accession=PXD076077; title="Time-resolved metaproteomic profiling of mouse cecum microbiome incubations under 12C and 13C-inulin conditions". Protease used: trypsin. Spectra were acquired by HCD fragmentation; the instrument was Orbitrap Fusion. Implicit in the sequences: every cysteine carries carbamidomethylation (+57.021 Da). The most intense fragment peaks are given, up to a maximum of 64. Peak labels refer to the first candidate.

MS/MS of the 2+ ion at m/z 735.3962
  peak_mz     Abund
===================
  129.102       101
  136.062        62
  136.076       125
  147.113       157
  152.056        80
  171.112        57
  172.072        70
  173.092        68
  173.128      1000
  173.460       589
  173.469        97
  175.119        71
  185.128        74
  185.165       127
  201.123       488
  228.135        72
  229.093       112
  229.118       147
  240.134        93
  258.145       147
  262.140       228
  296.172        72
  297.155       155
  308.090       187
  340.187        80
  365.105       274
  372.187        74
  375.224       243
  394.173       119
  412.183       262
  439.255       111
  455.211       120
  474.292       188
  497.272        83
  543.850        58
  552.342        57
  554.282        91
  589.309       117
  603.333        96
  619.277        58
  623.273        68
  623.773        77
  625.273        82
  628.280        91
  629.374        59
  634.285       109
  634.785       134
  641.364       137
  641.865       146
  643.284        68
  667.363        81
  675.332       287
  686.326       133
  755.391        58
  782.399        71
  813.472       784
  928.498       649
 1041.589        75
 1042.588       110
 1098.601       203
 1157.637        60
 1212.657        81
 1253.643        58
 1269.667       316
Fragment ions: 129.102 (y1-H2O); 147.113 (y1); 171.112 (internal LG); 172.072 (internal GN); 173.128 (a2); 201.123 (b2); 229.093 (internal GNG); 229.118 (internal ID); 240.134 (b3-H2O); 258.145 (b3); 262.140 (y2); 340.187 (internal PLE); 372.187 (b4); 375.224 (y3); 412.183 (b5-NH3); 439.255 (internal IDPL); 455.211 (internal DPLE); 474.292 (y4); 552.342 (internal PLEVI); 603.333 (y5); 667.363 (internal PLEVID); 813.472 (y7); 928.498 (y8); 1041.589 (y9); 1098.601 (y10); 1212.657 (y11); 1269.667 (y12)
Suggested sequence: SLGNGIDPLEVIDK 99%
Modified residues: none
Precursor error: +0.4 ppm
Intensity explained: 58%
Observed mass: 1468.778 Da
Order not shown by the fragments: S1-L2, P8-L9